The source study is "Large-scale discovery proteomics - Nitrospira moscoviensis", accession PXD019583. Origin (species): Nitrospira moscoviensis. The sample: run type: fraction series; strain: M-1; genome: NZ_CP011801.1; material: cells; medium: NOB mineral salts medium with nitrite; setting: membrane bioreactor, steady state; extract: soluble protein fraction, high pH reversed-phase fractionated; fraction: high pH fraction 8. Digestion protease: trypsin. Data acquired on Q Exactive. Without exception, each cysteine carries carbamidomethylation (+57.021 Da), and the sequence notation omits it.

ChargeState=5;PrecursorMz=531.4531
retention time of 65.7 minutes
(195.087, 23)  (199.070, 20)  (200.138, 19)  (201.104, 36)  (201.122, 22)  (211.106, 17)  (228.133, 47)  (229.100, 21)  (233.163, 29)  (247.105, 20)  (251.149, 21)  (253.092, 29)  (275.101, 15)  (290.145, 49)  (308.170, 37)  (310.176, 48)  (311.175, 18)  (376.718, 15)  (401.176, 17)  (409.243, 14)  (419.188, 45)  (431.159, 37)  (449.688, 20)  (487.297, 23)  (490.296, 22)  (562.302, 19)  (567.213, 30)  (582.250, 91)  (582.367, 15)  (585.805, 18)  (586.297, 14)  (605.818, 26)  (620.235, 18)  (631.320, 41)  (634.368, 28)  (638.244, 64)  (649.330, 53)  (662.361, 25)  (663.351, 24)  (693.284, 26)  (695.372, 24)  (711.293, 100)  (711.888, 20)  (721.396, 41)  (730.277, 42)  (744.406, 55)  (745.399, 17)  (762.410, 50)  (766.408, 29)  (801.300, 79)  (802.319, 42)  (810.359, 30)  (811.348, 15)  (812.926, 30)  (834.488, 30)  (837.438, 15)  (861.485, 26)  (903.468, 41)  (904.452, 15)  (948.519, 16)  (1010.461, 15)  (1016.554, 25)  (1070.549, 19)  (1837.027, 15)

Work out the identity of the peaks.
310.18 is y2 +YK; 409.24 is y3 +V; 695.37 is y6 +ASQ; 766.41 is y7 +A; 903.47 is y8 +H; 1016.55 is y9 +I; 605.82 is y11++ +GH; 662.36 is y12++ +L; 711.89 is y13++ +V; 812.93 is y15++ +SD; 730.28 is b7; 449.69 is b9++ +AP; 308.17 is LGH internal; 431.16 is PMSD internal

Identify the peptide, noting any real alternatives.
YADHDAGAPMSDVLGHIHAASQVYK
ID confidence: 99%
Looks chimeric with: ESIIHSLVEYEDR [z=3] - 290.15 is y2; 419.19 is y3; 582.25 is y4; 711.29 is y5; 810.36 is y6